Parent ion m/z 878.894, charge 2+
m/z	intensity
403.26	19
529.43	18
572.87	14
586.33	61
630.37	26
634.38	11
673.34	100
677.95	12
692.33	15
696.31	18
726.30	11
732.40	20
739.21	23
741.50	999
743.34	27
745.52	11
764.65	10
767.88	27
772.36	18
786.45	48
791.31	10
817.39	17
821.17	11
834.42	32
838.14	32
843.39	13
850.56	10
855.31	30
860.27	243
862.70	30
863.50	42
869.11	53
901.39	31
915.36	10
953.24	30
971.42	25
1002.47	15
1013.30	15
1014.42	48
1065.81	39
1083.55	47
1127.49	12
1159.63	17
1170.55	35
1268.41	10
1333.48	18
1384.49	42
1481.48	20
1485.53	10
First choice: C[+57.0215]N[+0.9840]PPC[+57.0215]ILDISGPC[+57.0215]PR
Probability: 98%
Alternative assignments: -
Formula: C72H117N21O24S3
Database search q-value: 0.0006
Residues the ladder does not order: C1-N2, P3-C5, G11-R15
Matched peaks: y5 at 586.33 | y6 at 673.34 | y7 at 786.45 | y8 at 901.39 | y9 at 1014.42 | y13 2+ at 741.50 | b5 at 630.37 | b6 at 743.34 | b8 at 971.42

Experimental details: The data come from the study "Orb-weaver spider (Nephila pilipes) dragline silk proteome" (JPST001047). Derived from Nephila pilipes. Sample conditions: material: dragline silk. Proteins were cut into peptides with trypsin. Tandem mass spectra were obtained on LTQ Orbitrap. Fragment masses are of low resolution, good to about 0.5 m/z.